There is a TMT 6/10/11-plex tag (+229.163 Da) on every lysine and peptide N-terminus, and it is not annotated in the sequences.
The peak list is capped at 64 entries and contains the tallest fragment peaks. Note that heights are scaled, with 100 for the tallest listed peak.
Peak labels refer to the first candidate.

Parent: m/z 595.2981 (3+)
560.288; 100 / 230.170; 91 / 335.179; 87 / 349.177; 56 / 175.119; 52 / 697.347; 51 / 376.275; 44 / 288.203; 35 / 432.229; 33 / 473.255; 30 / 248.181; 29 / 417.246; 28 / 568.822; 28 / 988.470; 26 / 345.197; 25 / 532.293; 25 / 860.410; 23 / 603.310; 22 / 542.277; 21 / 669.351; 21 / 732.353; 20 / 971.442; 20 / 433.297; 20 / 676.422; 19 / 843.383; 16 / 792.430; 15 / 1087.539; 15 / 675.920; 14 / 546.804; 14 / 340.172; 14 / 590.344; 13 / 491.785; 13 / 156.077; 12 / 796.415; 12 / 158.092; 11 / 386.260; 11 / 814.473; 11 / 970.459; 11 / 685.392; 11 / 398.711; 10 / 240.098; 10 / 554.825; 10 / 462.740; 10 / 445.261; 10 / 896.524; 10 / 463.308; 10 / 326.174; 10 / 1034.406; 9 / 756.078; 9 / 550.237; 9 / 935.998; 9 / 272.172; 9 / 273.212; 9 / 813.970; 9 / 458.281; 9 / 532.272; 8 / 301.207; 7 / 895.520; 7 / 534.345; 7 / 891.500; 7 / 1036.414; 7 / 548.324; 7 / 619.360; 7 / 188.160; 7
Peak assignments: 158.092 y_1-NH3 | 175.119 y_1 | 230.170 intact tag | 288.203 y_2 | 340.172 b_4-H2O²⁺ | 345.197 b_1 | 349.177 b_4²⁺ | 398.711 b_5²⁺ | 417.246 y_3 | 445.261 a_2 | 462.740 b_6²⁺ | 473.255 b_2 | 532.272 y_4 | 532.293 a_3 | 542.277 b_3-H2O | 560.288 b_3 | 603.310 y_5 | 669.351 a_4 | 697.347 b_4 | 732.353 y_6 | 796.415 b_5 | 843.383 y_7-NH3 | 860.410 y_7 | 970.459 y_8-H2O | 971.442 y_8-NH3 | 988.470 y_8 | 1087.539 y_9
Best match: DQSHVQQEADELR
Estimated confidence: high, 99%
Modifications: only the fixed ones; Chemical formula: C70[13C]4H119N22[15N]O28; Calculated mass: 1782.8699 Da; Organism: Drosophila melanogaster; Measured neutral mass: 1782.872 Da; Order not fixed by the main ion series: none

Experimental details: Material from Drosophila melanogaster was analysed. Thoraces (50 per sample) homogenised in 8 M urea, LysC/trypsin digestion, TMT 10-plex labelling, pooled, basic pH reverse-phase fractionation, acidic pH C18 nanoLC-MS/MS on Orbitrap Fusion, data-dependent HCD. Experimental condition: run type: fraction series; strain: w1118; material: thorax (skeletal muscle), male; mixed conditions: age 1 week and 8 weeks; fraction: 15. The enzyme used for digestion was trypsin. Note that the data were acquired on Orbitrap Fusion with HCD fragmentation.